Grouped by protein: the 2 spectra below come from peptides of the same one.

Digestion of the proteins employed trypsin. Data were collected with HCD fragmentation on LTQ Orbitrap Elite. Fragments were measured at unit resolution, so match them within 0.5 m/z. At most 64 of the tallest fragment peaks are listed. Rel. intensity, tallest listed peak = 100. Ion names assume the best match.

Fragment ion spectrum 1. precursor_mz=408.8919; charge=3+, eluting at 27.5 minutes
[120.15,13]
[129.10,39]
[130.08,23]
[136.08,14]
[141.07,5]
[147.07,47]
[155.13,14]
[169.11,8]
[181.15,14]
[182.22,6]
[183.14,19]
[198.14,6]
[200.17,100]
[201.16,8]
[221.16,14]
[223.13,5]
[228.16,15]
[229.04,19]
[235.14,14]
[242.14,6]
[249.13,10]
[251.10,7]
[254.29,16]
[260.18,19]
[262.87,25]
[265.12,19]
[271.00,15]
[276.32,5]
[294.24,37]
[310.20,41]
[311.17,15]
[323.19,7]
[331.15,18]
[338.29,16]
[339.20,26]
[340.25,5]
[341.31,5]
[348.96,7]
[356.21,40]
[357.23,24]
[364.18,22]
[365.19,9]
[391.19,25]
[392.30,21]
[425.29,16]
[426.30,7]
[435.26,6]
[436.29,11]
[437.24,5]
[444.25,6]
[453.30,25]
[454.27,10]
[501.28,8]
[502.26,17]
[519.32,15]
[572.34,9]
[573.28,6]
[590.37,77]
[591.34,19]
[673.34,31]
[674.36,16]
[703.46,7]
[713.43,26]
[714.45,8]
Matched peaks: y1 147.07 | y2 310.20 | y4 572.34 | y5 673.34 | b2 242.14 | b3 356.21 | b4 453.30 | y1-H2O 129.10 | b3-H2O 338.29 | b3-NH3 339.20 | b4-NH3 436.29 | y3 or a4 425.29 | Imm-F 120.15 | Imm-Y 136.08 | b4 iso1 454.27 | y5 iso1 674.36
Peptide call: KLNPVTFDYK (prob. 0.99)

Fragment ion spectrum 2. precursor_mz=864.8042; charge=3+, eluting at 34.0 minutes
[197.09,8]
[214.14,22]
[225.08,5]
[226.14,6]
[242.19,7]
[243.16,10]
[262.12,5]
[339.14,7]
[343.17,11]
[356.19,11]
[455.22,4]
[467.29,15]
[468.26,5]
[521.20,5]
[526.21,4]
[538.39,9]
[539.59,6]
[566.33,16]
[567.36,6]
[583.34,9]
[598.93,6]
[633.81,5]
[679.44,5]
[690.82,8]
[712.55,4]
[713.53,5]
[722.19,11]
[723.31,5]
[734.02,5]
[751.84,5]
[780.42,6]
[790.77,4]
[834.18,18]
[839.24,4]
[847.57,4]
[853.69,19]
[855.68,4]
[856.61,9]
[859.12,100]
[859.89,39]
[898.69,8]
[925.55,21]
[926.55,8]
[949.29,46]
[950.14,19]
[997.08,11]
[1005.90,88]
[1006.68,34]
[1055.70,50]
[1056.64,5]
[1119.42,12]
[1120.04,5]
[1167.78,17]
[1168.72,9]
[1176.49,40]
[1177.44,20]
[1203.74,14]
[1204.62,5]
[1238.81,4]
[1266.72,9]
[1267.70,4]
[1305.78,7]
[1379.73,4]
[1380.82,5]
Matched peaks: y3 343.17 | y9 925.55 | y11 1167.78 | y12 1266.72 | y12(2+) 633.81 | y13 1379.73 | y15(2+) 790.77 | y16(2+) 834.18 | y17(2+) 898.69 | y18(2+) 949.29 | y19(2+) 1005.90 | y21(2+) 1119.42 | y22(2+) 1176.49 | b2 242.19 | b3 356.19 | b5 583.34 | b2-NH3 225.08 | b3-NH3 339.14 | b4-NH3 467.29 | b5-NH3 566.33 | b6-NH3 679.44 | b7-NH3 780.42 | a2 214.14 | parent-H2O(3+) 859.12 | b4-NH3 iso1 468.26 | b5-NH3 iso1 567.36 | y11 iso1 1168.72 | y12 iso1 1267.70
Peptide call: QINQVITESTVIVNKPDNGQAPVK (prob. 0.99)

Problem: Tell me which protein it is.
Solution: Peptidase S74 domain-containing protein (Ccel_1519, B8I245, Ruminiclostridium cellulolyticum).